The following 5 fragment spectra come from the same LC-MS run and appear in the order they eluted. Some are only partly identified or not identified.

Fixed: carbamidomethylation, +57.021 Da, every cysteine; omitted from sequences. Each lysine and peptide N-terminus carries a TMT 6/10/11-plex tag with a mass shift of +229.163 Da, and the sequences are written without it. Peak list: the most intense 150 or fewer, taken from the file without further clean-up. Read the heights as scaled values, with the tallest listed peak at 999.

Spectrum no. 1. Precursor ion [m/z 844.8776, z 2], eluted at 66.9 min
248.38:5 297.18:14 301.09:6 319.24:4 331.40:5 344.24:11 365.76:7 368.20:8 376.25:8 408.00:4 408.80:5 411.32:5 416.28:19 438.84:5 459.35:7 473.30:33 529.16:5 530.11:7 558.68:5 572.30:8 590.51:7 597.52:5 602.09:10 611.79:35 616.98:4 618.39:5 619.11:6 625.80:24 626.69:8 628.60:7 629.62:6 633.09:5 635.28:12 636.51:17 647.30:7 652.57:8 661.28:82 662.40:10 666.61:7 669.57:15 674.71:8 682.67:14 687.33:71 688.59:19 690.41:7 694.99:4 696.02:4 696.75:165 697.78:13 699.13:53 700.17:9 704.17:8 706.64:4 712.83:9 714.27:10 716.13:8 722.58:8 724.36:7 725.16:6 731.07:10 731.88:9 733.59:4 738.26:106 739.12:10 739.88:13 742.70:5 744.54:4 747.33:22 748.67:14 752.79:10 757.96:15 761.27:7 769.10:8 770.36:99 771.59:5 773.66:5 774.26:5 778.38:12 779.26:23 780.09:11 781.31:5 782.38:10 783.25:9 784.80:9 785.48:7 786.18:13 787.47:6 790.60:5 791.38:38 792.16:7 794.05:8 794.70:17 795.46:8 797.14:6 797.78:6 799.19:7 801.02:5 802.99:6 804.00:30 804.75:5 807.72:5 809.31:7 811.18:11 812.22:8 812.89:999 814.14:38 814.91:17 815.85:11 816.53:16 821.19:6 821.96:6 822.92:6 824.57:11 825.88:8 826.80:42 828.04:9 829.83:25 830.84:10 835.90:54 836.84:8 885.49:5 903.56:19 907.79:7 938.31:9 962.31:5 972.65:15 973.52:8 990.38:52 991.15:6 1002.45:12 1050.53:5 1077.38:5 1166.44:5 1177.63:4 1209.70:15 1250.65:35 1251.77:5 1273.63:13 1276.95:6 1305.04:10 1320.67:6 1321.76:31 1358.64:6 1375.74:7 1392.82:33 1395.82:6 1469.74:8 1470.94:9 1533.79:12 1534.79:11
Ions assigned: 699.13 -> y6 | 687.33 -> b4 | 990.38 -> b7 +ESS | 1250.65 -> b9 +PY | 625.80 -> b9^2 | 1321.76 -> b10 +A | 661.28 -> b10^2 | 1392.82 -> b11 +A | 696.75 -> b11^2 | 770.36 -> b12^2 +M(+15.99) | 835.90 -> parent-H2O^2 | 700.17 -> y6 isotope | 1251.77 -> b9 isotope
Matches:
1. ADRDESSPYAAM(+15.99)M (very likely, 95%)
Chemical formula: C66[13C]4H110N17[15N]O26S2
Mass error: +1.3 ppm
Explained intensity: 23%
Backbone bonds with an ion: 6 of 12
From protein: Small subunit ribosomal protein S14e (PAPYR_1246, A0ABQ9YMN4)
Taxon: Paratrimastix pyriformis
Order taken from the database: A1-D4, E5-S7, P8-Y9

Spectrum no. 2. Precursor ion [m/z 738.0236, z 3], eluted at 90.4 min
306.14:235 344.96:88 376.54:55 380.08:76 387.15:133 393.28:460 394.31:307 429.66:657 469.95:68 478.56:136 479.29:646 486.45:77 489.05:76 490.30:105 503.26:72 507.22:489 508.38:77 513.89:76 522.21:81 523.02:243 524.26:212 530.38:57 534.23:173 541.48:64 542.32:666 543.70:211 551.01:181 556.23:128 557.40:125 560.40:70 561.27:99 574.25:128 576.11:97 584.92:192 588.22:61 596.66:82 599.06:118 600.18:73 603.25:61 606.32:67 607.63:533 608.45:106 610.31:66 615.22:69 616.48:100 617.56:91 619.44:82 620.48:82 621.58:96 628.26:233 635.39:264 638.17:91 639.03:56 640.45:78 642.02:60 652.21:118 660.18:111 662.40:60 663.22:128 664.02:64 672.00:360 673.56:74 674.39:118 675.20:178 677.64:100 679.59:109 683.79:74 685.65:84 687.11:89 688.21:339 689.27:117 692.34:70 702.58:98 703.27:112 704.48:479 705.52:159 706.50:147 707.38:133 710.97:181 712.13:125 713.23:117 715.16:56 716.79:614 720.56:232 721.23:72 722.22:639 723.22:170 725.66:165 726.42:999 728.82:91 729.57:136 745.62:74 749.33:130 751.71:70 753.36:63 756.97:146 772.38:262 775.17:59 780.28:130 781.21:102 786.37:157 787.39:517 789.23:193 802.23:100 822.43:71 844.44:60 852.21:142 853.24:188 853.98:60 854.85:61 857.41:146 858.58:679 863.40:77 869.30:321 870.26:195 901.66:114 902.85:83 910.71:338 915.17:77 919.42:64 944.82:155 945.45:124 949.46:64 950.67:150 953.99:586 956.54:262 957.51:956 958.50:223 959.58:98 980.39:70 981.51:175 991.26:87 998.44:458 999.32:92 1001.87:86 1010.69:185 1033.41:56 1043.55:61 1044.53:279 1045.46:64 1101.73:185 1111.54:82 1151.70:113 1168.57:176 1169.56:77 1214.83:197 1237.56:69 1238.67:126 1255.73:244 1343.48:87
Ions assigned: 306.14 -> y2 +MR | 393.28 -> y3 +S | 507.22 -> y4 +N | 635.39 -> y5 +Q | 722.22 -> y6 +S | 869.30 -> y7 +M(+15.99) | 998.44 -> y8 +E | 1111.54 -> y9 +L | 1168.57 -> y10 +G | 584.92 -> y10^2 | 628.26 -> y11^2 +S | 956.54 -> y19^2 | 503.26 -> b3 +ASN(+0.98) | 574.25 -> b4 +A | 688.21 -> b6 +GG | 787.39 -> b7 +V | 858.58 -> b8 +A | 957.51 -> b9 +V | 1044.53 -> b10 +S | 523.02 -> b10^2 | 607.63 -> b12^2 +GL | 910.71 -> b17^2 | 953.99 -> b18^2 +S | 980.39 -> y8-H2O | 542.32 -> b11-H2O^2 | 556.23 -> b4-H2O or y9^2 | 508.38 -> y4 isotope | 689.27 -> b6 isotope | 723.22 -> y6 isotope | 870.26 -> y7 isotope | 958.50 -> b9 isotope | 999.32 -> y8 isotope | 1045.46 -> b10 isotope | 1169.56 -> y10 isotope
Matches:
1. ASN(+0.98)AGGVAVSGLEM(+15.99)SQNSMR (very likely, 95%)
Chemical formula: C85[13C]4H151N26[15N]O34S2
Mass error: +1.2 ppm
Explained intensity: 40%
Backbone bonds with an ion: 16 of 19
Order taken from the database: S2-N3, M19-R20

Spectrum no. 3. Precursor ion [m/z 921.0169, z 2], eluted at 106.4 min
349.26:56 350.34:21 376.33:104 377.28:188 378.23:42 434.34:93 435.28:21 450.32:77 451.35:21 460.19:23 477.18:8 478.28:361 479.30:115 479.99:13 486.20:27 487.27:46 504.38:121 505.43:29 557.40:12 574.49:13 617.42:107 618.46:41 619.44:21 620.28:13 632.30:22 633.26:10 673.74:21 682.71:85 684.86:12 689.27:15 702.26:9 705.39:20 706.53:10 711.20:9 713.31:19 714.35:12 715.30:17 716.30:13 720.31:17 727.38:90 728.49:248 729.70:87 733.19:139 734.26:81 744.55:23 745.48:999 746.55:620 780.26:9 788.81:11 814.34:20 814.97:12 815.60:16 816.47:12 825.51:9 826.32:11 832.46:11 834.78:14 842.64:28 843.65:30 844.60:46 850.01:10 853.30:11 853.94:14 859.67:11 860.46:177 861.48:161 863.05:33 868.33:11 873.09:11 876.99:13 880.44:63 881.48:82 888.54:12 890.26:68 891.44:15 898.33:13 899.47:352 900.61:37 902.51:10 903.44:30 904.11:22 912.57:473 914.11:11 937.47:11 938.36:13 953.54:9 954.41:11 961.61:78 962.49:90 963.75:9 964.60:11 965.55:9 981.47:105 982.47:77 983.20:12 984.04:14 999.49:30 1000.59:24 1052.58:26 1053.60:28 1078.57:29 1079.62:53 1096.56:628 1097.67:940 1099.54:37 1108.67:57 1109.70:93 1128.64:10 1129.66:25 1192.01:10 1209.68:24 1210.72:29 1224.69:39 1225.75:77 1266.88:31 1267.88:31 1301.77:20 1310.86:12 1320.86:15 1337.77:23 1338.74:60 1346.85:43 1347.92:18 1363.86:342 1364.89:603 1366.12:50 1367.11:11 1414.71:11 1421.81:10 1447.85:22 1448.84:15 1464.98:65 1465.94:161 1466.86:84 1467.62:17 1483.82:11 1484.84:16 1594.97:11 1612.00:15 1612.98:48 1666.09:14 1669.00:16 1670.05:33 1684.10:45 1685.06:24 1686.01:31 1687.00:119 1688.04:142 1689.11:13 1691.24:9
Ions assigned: 376.33 -> y1 +K | 504.38 -> y2 +Q | 617.42 -> y3 +I | 745.48 -> y4 +Q | 860.46 -> y5 +N(+0.98) | 961.61 -> y6 +T | 1108.67 -> y7 +F | 1209.68 -> y8 +T | 1363.86 -> y10 +PG | 682.71 -> y10^2 | 733.19 -> y11^2 +T | 377.28 -> b1 +F | 478.28 -> b2 +T | 632.30 -> b4 +PG | 880.44 -> b6 +TF | 981.47 -> b7 +T | 1096.56 -> b8 +N(+0.98) | 1224.69 -> b9 +Q | 1337.77 -> b10 +I | 1465.94 -> b11 +Q | 487.27 -> y2-NH3 | 727.38 -> y4-H2O | 728.49 -> y4-NH3 | 460.19 -> b2-H2O | 1078.57 -> b8-H2O | 1079.62 -> b8-NH3 | 349.26 -> a1 | 450.32 -> a2 | 378.23 -> b1 isotope | 479.30 -> b2 isotope | 505.43 -> y2 isotope | 618.46 -> y3 isotope | 633.26 -> b4 isotope | 746.55 -> y4 isotope | 982.47 -> b7 isotope | 1466.86 -> b11 isotope
Matches:
1. FTPGTFTN(+0.98)QIQK (near certain, 99%)
Chemical formula: C79[13C]8H135N17[15N]2O24
Mass error: +3.0 ppm
Explained intensity: 51%
Backbone bonds with an ion: 10 of 11
From protein: Small ribosomal subunit protein uS2 (PAPYR_6278, A0ABQ8UFG5)
Taxon: Paratrimastix pyriformis
Order taken from the database: P3-G4

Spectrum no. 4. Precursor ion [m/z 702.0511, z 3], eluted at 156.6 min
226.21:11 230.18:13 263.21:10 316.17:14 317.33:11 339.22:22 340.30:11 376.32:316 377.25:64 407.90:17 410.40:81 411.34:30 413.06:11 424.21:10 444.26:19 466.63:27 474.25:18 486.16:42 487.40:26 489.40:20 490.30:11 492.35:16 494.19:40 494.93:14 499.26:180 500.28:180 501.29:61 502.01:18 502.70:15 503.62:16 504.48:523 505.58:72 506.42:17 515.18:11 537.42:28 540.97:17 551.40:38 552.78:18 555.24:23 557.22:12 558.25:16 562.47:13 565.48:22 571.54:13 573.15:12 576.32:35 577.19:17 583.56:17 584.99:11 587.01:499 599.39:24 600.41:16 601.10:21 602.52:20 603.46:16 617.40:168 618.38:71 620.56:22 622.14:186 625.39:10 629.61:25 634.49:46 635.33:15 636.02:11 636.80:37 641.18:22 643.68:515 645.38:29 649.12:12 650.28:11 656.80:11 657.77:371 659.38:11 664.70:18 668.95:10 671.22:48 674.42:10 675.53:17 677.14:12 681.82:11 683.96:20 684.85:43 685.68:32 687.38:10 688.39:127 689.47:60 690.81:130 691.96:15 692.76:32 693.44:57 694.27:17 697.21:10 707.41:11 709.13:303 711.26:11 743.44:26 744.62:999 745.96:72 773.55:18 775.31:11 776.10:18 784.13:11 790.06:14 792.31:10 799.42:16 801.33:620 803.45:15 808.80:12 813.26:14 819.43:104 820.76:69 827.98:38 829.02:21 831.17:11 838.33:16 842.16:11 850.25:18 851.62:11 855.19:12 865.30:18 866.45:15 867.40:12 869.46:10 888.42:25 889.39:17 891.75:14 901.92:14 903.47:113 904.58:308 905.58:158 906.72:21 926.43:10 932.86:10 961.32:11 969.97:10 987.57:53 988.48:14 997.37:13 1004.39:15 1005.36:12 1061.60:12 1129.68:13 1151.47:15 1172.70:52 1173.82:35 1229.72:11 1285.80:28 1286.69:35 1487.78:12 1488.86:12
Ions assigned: 376.32 -> y1 +K | 504.48 -> y2 +Q | 617.40 -> y3 +L | 688.39 -> y4 +A | 819.43 -> y5 +M | 410.40 -> y5^2 | 888.42 -> b6 | 987.57 -> b7 +V | 1172.70 -> b9 +NA | 587.01 -> b9^2 | 1285.80 -> b10 +I | 643.68 -> b10^2 | 709.13 -> b11^2 +M | 744.62 -> b12^2 +A | 599.39 -> y3-H2O | 634.49 -> b10-H2O^2 | 801.33 -> b13^2 or y5-H2O | 377.25 -> y1 isotope | 505.58 -> y2 isotope | 618.38 -> y3 isotope | 689.47 -> y4 isotope | 889.39 -> b6 isotope | 988.48 -> b7 isotope | 1173.82 -> b9 isotope
Matches:
1. EN(+0.98)EGDLVNAIMALQK (very likely, 95%)
Chemical formula: C85[13C]8H156N20[15N]2O30S
Mass error: +1.3 ppm
Explained intensity: 55%
Backbone bonds with an ion: 8 of 14
From protein: Nascent polypeptide-associated complex subunit alpha (PAPYR_5623, A0ABQ8UHE0)
Taxon: Paratrimastix pyriformis
Order taken from the database: E1-L6, N8-A9

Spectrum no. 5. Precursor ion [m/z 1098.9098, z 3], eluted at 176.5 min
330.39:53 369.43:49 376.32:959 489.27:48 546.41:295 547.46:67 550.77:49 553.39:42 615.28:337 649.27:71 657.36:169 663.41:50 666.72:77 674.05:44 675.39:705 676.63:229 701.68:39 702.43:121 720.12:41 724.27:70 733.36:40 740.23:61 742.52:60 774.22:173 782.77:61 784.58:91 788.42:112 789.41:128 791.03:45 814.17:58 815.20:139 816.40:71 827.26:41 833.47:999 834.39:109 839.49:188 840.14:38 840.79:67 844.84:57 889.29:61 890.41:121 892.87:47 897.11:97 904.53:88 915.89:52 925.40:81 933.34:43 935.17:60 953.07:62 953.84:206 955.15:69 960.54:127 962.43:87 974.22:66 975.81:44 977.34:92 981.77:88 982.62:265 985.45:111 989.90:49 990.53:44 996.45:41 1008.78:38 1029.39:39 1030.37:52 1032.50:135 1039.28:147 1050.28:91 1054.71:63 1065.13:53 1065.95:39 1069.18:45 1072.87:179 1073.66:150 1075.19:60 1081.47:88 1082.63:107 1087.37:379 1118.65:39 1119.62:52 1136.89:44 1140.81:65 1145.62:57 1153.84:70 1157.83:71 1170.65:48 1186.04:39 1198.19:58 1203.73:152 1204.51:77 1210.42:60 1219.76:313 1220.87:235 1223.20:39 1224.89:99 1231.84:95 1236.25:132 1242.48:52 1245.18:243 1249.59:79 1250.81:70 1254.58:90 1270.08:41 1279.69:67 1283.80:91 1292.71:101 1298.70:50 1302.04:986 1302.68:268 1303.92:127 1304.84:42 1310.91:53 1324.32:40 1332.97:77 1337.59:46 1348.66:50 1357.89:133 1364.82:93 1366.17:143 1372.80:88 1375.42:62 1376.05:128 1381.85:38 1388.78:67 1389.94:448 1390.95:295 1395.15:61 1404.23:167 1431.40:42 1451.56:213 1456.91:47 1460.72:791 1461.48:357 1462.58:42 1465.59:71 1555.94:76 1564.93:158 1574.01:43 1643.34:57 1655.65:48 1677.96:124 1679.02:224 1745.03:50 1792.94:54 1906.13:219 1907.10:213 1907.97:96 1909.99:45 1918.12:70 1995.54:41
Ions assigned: 376.32 -> y1 +K | 489.27 -> y2 +L | 546.41 -> y3 +G | 675.39 -> y4 +E | 788.42 -> y5 +I | 990.53 -> y7 +TT | 1219.76 -> y9 +ND | 1389.94 -> y11 +GL | 1231.84 -> y21^2 | 615.28 -> b5 | 702.43 -> b6 +S | 833.47 -> b7 +M | 1118.65 -> b10 +PGM | 1249.59 -> b11 +M | 1364.82 -> b12 +D | 1465.59 -> b13 +T | 1564.93 -> b14 +V | 1677.96 -> b15 +L | 839.49 -> b15^2 | 1792.94 -> b16 +N(+0.98) | 897.11 -> b16^2 | 1906.13 -> b17 +L | 953.84 -> b17^2 | 1203.73 -> b22^2 | 1254.58 -> b23^2 +T | 657.36 -> y4-H2O | 1372.80 -> y11-NH3 | 1245.18 -> b23-H2O^2 | 1302.04 -> b24-H2O^2 | 1366.17 -> b25-H2O^2 | 547.46 -> y3 isotope | 834.39 -> b7 isotope | 1220.87 -> y9 isotope | 1390.95 -> y11 isotope | 1907.10 -> b17 isotope
Matches:
1. SGAAVSMPGMMDTVLN(+0.98)LGLNDTTIEGLK (likely, 75%)
2. SGAAVSMPGMMDTVLNLGLN(+0.98)DTTIEGLK (long shot, 15%)
Too few site-determining ions to place the modification firmly.
From protein: Pyruvate, phosphate dikinase (PPDK, A0SNX6)
Taxon: Paratrimastix pyriformis

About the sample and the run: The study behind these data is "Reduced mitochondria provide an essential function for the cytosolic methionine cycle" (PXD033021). The biological material was derived from Paratrimastix pyriformis. The digestion used trypsin. Measured on Orbitrap Fusion (CID). Fragment tolerance: 0.5 m/z.